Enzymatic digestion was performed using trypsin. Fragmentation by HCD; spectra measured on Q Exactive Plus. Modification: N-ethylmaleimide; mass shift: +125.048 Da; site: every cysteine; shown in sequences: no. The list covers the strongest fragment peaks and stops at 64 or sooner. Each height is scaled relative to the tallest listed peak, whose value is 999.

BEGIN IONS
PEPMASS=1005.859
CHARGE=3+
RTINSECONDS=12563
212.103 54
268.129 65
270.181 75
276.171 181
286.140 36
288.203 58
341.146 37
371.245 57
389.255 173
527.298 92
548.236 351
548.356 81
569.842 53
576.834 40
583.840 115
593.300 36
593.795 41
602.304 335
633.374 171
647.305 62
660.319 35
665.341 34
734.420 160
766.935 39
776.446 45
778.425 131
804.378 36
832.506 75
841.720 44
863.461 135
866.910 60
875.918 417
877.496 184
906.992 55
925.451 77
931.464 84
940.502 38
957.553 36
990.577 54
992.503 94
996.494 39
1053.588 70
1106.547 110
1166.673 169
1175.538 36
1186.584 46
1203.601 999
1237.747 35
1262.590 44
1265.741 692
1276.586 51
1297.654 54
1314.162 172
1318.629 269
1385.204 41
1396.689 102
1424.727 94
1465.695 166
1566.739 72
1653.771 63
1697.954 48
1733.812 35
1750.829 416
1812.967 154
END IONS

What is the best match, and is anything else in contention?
{"FKLPPGHYLIVPSTFDPNEEGEFIIR": 0.99}

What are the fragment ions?
PN internal 212.103, PST-18 internal 268.129, b2 276.171, PST internal 286.140, y2 288.203, PNE internal 341.146, b3-18 371.245, b3 389.255, b9^2 527.298, PSTFD internal 548.236, y4 548.356, b10^2 583.840, y10-18^2 593.300, y10-17^2 593.795, y10^2 602.304, b11^2 633.374, PPGHYL internal 665.341, y6 734.420, b14-18^2 766.935, y7 863.461, y15-18^2 866.910, y15^2 875.918, b16^2 906.992, y16^2 925.451, b8 940.502, y8 992.503, b9 1053.588, y9 1106.547, b10 1166.673, y10-17 1186.584, y10 1203.601, a11 1237.747, b11 1265.741, y23^2 1314.162, y11 1318.629, y12 1465.695, y13 1566.739, y14 1653.771, b15 1697.954, y15-17 1733.812, y15 1750.829, b16 1812.967

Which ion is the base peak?
mz=1203.601; ion=y10; description=the last 10 residues (PNEEGEFIIR), charge 1+

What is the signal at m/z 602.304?
It is y10^2 at m/z 602.304: the last 10 residues (PNEEGEFIIR), charge 2+.

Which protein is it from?
Calpain-A (CalpA, Q11002), residues 518 to 543; it is shared, with other genes numbering 1.